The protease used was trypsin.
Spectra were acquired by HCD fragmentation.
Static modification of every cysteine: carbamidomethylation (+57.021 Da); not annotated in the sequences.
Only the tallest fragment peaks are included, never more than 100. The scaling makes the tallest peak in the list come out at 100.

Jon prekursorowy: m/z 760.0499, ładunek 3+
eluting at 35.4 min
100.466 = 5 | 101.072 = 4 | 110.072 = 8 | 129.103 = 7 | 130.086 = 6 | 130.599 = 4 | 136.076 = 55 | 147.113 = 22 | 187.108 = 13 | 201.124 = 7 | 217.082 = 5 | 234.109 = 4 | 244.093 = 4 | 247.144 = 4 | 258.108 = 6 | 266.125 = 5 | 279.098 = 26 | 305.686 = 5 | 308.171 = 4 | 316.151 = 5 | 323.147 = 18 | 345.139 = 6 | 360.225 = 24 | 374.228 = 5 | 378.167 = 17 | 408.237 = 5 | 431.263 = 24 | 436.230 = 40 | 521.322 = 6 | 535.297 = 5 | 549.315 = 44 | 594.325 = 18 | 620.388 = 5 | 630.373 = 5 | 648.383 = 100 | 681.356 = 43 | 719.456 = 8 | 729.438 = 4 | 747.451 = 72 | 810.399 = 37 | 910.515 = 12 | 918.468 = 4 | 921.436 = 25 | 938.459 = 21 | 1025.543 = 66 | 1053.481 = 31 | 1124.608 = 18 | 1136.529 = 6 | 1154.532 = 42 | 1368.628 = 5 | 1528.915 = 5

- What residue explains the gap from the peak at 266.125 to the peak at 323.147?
  gap=57.022; residue=glycine (G); residue mass=57.021

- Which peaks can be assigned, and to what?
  {"y1 +K": 147.113, "y3 +NV": 360.225, "y4 +A": 431.263, "y5 +Y": 594.325, "y6 +S": 681.356, "y7 +E": 810.399, "y8 +Q": 938.459, "y9 +D": 1053.481, "y10 +T": 1154.532, "y12 +DV": 1368.628, "b3 +GAH": 266.125, "b4 +G": 323.147, "b5 +I": 436.230, "b6 +I": 549.315, "b7 +V": 648.383, "b8 +V": 747.451, "b8²⁺": 374.228, "b9 +Y": 910.515, "b10 +D": 1025.543, "b11 +V": 1124.608, "y1-H2O": 129.103, "y1-NH3": 130.086, "y8-NH3": 921.436, "y10-H2O": 1136.529, "b7-H2O": 630.373, "b8-H2O": 729.438, "a2": 101.072, "a5": 408.237, "a6": 521.322, "a7": 620.388, "a8": 719.456, "int VT": 201.124, "int TD": 217.082, "int DQ": 244.093, "int QE": 258.108, "int YD": 279.098, "int HGI": 308.171, "int DVT": 316.151, "int TDQ": 345.139, "int VYD": 378.167, "H immonium": 110.072, "Y immonium": 136.076}

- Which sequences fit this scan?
  GAHGIIVVYDVTDQESYANVK, near certain, 99%

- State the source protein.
  Ras-related protein Rab-1B (Rab1b, Q9D1G1), residues 80 to 100.